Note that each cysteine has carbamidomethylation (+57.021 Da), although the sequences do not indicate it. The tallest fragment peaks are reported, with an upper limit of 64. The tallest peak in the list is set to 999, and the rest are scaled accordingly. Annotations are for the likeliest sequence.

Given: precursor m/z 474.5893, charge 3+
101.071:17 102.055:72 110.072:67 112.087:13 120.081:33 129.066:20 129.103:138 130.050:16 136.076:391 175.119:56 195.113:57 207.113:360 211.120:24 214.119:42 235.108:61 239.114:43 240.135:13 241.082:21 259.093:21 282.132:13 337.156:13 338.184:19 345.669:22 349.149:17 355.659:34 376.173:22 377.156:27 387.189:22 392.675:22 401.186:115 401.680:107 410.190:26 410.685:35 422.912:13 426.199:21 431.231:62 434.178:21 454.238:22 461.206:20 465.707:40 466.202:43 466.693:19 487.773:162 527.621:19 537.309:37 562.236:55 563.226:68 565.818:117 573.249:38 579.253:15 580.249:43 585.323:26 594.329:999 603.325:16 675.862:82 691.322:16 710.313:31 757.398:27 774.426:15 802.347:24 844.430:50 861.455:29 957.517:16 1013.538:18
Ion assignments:
| m/z | ion |
|---|---|
| 594.329 | y12++ |
| 136.076 | Imm-Y |
| 207.113 | a2+ |
| 487.773 | y9++ |
| 565.818 | y11++ |
| 675.862 | y13++ |
| 102.055 | Imm-E |
| 431.231 | y8++ |
| 235.108 | b2+ |
| 175.119 | y1+ |
| 844.430 | y8-NH3+ |
| 214.119 | GGV internal |
| 537.309 | y10++ |
| 861.455 | y8+ |
| 757.398 | y7-NH3+ |
| 585.323 | y12-H2O++ |
| 349.149 | b4+ |
| 957.517 | y9-NH3+ |
| 774.426 | y7+ |
| 112.087 | Imm-R-NH3 |
Peptide matches:
1. AYGGVLSGSAVRER (very strong)
Calculated mass: 1420.7423 Da; Precursor mass error: +2.7 ppm; Matched intensity: 64%; Bond coverage: 8 of 13; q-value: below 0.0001; Precursor neutral mass: 1420.746 Da; Residues whose order the peaks leave open: G8-E13

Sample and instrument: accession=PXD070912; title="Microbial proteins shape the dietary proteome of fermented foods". Metaproteomic survey of 17 fermented foods, each analysed in triplicate, to measure how much microbial protein contributes to the food proteome. This subset holds three tempeh runs. The sample: material: tempeh; extract: SDS lysate, S-Trap tryptic peptides. Proteins were proteolysed with trypsin. Spectra were recorded on Orbitrap Exploris 480 using HCD fragmentation.